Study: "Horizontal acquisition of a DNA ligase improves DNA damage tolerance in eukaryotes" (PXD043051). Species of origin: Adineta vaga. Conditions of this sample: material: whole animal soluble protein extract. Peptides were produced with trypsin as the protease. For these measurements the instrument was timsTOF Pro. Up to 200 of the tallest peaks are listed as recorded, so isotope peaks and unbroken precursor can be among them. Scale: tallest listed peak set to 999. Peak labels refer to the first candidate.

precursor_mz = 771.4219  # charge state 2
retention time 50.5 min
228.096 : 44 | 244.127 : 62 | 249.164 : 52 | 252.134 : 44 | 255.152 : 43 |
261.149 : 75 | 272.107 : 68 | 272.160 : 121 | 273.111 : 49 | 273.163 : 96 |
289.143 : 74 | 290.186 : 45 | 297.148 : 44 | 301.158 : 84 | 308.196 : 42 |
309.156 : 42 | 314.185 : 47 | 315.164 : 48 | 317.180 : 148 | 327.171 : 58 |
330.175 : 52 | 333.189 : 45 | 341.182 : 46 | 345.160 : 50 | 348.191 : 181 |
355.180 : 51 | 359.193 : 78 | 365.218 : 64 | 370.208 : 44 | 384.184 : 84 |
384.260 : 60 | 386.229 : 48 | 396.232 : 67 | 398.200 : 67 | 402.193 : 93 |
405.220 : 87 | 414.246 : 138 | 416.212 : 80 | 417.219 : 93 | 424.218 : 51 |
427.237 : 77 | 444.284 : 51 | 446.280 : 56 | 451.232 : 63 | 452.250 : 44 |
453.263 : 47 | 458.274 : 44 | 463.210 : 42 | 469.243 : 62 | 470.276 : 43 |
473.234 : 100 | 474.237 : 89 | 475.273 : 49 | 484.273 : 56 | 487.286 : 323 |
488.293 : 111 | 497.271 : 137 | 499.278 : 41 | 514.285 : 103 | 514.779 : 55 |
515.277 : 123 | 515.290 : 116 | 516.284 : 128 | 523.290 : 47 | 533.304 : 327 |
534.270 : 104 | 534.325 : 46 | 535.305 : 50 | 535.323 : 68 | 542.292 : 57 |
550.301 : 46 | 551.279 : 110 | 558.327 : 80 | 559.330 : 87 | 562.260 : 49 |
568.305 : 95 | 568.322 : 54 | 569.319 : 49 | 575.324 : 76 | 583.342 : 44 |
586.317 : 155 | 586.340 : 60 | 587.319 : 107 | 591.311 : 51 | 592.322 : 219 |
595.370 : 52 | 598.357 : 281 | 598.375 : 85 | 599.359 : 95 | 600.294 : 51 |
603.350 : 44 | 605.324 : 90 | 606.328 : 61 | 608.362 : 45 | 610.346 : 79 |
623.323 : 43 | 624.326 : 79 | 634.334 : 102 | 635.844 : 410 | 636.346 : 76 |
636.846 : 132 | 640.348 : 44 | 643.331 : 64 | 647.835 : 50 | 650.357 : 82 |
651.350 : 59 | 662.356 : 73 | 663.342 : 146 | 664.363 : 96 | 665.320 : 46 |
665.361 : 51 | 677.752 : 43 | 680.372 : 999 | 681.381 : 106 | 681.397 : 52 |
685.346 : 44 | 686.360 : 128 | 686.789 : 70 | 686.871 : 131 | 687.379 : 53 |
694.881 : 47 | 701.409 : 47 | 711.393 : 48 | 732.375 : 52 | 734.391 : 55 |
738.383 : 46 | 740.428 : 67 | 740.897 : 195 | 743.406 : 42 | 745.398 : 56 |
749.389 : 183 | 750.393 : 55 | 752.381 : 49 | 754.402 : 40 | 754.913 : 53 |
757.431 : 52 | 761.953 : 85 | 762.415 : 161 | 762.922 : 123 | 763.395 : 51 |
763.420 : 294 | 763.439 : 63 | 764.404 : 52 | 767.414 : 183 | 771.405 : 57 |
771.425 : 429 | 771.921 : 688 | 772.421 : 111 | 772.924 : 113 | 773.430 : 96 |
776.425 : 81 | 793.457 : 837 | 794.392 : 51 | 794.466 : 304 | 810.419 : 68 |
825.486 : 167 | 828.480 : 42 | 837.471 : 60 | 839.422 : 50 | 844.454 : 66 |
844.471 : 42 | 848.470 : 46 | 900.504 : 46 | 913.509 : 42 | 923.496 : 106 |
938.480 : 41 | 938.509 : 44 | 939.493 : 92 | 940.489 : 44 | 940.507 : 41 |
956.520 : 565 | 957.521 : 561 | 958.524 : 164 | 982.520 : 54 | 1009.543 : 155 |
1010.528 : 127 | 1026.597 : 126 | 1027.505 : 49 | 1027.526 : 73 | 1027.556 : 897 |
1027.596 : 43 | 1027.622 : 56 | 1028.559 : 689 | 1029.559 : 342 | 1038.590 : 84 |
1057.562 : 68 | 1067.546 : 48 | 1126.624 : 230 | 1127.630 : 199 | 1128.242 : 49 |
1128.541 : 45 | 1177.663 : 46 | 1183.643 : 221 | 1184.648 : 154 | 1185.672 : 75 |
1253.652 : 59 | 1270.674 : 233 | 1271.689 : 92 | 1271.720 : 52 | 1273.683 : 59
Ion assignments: y3 (348.191) | y4 (533.304) | y5 (680.372) | y6 (793.457) | y7 (956.520) | y8 (1027.556) | y8²⁺ (514.285) | y9 (1126.624) | y10 (1183.643) | y10²⁺ (592.322) | y11 (1270.674) | y11²⁺ (635.844) | y12²⁺ (686.360) | b3 (272.160) | b4 (359.193) | b5 (416.212) | b6 (515.277) | b7 (586.317) | b8 (749.389) | b10 (1009.543) | y2-NH3 (244.127) | y3-H2O (330.175) | y4-H2O (515.290) | y4-NH3 (516.284) | y5-H2O (662.356) | y5-NH3 (663.342) | y6-NH3 (776.425) | y7-H2O (938.509) | y7-NH3 (939.493) | y8-NH3 (1010.528) | y11-NH3 (1253.652) | y13-NH3²⁺ (734.391) | b4-H2O (341.182) | b5-H2O (398.200) | b6-H2O (497.271) | b7-H2O (568.305) | b9-H2O (844.454) | a6 (487.286) | a7 (558.327) | p-H2O²⁺ (762.415) | internal SGVA (315.164) | internal FK[+57.0215] (333.189) | internal FK[+57.0215]SN (534.270) | a6 M+1 (488.293) | b7 M+1 (587.319) | y11²⁺ M+1 (636.346) | y5 M+1 (681.381) | b8 M+1 (750.393) | p-H2O²⁺ M+1 (762.922) | y6 M+1 (794.466) | y7-NH3 M+1 (940.489) | y7 M+1 (957.521) | y7 M+2 (958.524) | y8 M+1 (1028.559) | y8 M+2 (1029.559) | y9 M+1 (1127.630) | y10 M+1 (1184.648) | y11 M+1 (1271.689)
Best candidate: GLTSGVAYLFK[+57.0215]SNK
Confidence in the match: 0.90
PTMs: carbamidomethylation on K11 | Calculated monoisotopic mass: 1540.8249 Da | Precursor error: +2.8 ppm | Backbone bonds with an ion: 10 of 13 | Residues the ladder does not order: G1-L2, S12-K14